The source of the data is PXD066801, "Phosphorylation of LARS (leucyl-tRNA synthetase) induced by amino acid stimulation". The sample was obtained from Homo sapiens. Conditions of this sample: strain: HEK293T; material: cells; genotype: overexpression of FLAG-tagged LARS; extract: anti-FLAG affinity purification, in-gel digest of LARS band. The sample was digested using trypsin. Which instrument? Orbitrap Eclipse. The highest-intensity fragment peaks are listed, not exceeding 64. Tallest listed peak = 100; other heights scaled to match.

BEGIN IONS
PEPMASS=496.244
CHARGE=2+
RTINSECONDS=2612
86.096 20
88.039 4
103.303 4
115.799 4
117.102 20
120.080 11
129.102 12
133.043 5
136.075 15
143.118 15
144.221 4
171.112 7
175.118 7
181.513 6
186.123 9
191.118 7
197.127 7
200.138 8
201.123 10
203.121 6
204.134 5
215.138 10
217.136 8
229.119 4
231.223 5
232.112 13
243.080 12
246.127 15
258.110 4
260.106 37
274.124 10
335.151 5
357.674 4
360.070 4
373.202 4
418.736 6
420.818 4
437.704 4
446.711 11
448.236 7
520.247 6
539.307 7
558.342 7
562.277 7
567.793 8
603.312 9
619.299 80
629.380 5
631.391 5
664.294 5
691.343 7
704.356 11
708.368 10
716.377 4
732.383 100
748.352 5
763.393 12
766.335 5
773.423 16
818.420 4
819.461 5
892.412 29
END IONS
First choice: VC(+57.02)LGNIC(+57.02)R - 99%
Modifications: carbamidomethylation on C2 and carbamidomethylation on C7; Cleavages seen: 7 of 7; From protein: Low molecular weight phosphotyrosine protein phosphatase (ACP1, P24666); Organism: Homo sapiens; Termini: one end was not made by the enzyme; Residues the ladder does not order: none
Explained peaks:
86.096 → immonium L/I
133.043 → immonium C(cam)
143.118 → int(LG-CO)
171.112 → int(LG)
175.118 → y(1)
232.112 → a(2)
246.127 → int(C(+57.02)L-CO)
260.106 → b(2)
274.124 → int(C(+57.02)L)
335.151 → y(2)
446.711 → y(7)++
448.236 → y(3)
562.277 → y(4)
619.299 → y(5)
732.383 → y(6)
892.412 → y(7)